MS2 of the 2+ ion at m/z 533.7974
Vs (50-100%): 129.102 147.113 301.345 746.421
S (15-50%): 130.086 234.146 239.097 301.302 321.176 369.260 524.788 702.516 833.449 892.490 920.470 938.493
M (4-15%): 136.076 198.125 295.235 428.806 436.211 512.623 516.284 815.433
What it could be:
1. VLRYVDSSK	98%
Mass error: -1.5 ppm | Bond coverage: 5 of 8 | Protein match: Peptidyl-prolyl cis-trans isomerase D (Ppid, Q9CR16) | Residues: 249-257 | Protein's organism: Mus musculus | Observed mass: 1065.580 Da
Peak assignments: 147.113 (y1), 234.146 (y2), 321.176 (y3), 436.211 (y4), 369.260 (b3), 746.421 (b6), 833.449 (b7), 920.470 (b8), 129.102 (y1-H2O), 130.086 (y1-NH3), 815.433 (b7-H2O), 892.490 (a8), 524.788 (prec-H2O++), 136.076 (immonium Y)

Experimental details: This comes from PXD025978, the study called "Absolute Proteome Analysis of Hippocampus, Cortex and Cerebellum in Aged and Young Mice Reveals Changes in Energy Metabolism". The sample material stems from Mus musculus. Recorded for this sample: strain: C57BL/10J; extract: SDS lysate, MED FASP LysC and trypsin digest. Protease: trypsin. MS instrument: Q Exactive HF | fragmentation: HCD.